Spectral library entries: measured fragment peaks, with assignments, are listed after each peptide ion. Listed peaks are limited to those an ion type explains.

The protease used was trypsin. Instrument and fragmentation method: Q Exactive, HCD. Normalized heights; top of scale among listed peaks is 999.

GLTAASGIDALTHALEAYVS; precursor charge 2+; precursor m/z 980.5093
136.0757, 999 [Imm-Y]; 143.1178, 391 [a2+]; 155.0815, 58 [TA-H2O internal]; 171.1128, 325 [b2+]; 173.0921, 298 [TA internal]; 187.1077, 58 [y2-H2O+]; 187.1439, 72 [LT-CO internal]; 201.0871, 74 [EA internal]; 205.1184, 254 [y2+]; 207.1127, 156 [AY-CO internal];
215.1391, 229 [LT internal]; 235.1076, 287 [AY internal]; 235.1440, 532 [YV-CO internal]; 243.1340, 190 [LE internal]; 244.1287, 78 [TAA internal]; 254.1499, 647 [b3-H2O+]; 258.1447, 92 [SGI internal]; 263.1391, 431 [YV internal]; 272.1606, 509 [b3+]; 314.1721, 66 [ALE internal];
325.1873, 669 [b4-H2O+]; 334.1756, 76 [AYV internal]; 343.1967, 282 [b4+]; 386.2398, 215 [a5+]; 396.2243, 321 [b5-H2O+]; 414.2344, 377 [b5+]; 423.2353, 83 [ALTH internal]; 451.2295, 87 [HALE internal]; 473.2725, 89 [a6+]; 483.2568, 166 [b6-H2O+];
501.2676, 196 [b6+]; 540.2768, 174 [b7-H2O+]; 552.2814, 67 [y10++]; 558.2884, 175 [b7+]; 640.3341, 76 [b14++]; 653.3620, 77 [b8-H2O+]; 761.3971, 169 [b16++]; 787.9150, 191 [b17-H2O++]; 796.9178, 86 [b17++]; 1208.6364, 66 [b13+];
1279.6692, 296 [b14+]; 1289.6240, 57 [y12+]; 1392.7434, 270 [b15+]; 1441.7372, 81 [y14-H2O+]; 1521.7827, 323 [b16+]; 1546.7786, 164 [y15+]; 1592.8202, 502 [b17+]; 1755.8887, 183 [b18+]
ID confidence: 99%